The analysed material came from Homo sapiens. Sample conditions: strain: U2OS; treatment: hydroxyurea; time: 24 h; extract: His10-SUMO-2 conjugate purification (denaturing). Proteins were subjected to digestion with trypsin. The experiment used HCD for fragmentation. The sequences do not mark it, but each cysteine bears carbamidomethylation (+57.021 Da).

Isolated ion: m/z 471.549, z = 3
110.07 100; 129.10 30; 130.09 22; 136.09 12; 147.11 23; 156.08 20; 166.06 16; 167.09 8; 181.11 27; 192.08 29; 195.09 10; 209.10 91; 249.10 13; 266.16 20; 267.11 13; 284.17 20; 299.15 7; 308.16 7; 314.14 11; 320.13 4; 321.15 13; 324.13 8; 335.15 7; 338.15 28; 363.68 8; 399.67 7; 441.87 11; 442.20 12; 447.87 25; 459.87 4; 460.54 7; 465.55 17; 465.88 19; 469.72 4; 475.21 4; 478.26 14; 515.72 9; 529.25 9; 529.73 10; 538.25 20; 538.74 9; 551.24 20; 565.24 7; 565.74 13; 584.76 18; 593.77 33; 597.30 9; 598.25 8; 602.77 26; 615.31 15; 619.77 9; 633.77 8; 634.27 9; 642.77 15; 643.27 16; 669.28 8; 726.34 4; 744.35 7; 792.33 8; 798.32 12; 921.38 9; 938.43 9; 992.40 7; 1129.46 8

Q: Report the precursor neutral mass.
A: 1411.625 Da, where the mass equals 3 times (m/z − 1.00728).

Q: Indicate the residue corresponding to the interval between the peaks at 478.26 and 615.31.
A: The step is 137.05; histidine (H) has residue mass 137.06 and matches it.

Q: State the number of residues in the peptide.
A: 12 amino acid residues.

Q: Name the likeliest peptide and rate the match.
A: AHEHGHEHGHHK
Confidence: 99%

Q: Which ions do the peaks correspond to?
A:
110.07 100 immonium H; 129.10 30 y1-H2O; 130.09 22 y1-NH3; 136.09 12 unassigned; 147.11 23 y1; 156.08 20 unassigned; 166.06 16 unassigned; 167.09 8 internal HG-CO; 181.11 27 a2; 192.08 29 unassigned; 195.09 10 internal HG; 209.10 91 b2; 249.10 13 internal HE-H2O; 266.16 20 y2-H2O; 267.11 13 internal HE; 284.17 20 y2; 299.15 7 unassigned; 308.16 7 y5^2; 314.14 11 unassigned; 320.13 4 b3-H2O; 321.15 13 unassigned; 324.13 8 internal EHG; 335.15 7 b6^2; 338.15 28 b3; 363.68 8 y6-H2O^2; 399.67 7 b7^2; 441.87 11 unassigned; 442.20 12 unassigned; 447.87 25 y11^3; 459.87 4 unassigned; 460.54 7 unassigned; 465.55 17 p-H2O^3; 465.88 19 p-NH3^3; 469.72 4 y8^2; 475.21 4 b4; 478.26 14 y4; 515.72 9 unassigned; 529.25 9 y9-H2O^2; 529.73 10 y9-NH3^2; 538.25 20 y9^2; 538.74 9 unassigned; 551.24 20 unassigned; 565.24 7 b10^2; 565.74 13 unassigned; 584.76 18 unassigned; 593.77 33 y10-H2O^2; 597.30 9 unassigned; 598.25 8 unassigned; 602.77 26 y10^2; 615.31 15 y5; 619.77 9 unassigned; 633.77 8 b11^2; 634.27 9 b11^2+i; 642.77 15 unassigned; 643.27 16 unassigned; 669.28 8 b6; 726.34 4 y6-H2O; 744.35 7 y6; 792.33 8 unassigned; 798.32 12 b7; 921.38 9 unassigned; 938.43 9 y8; 992.40 7 b9; 1129.46 8 b10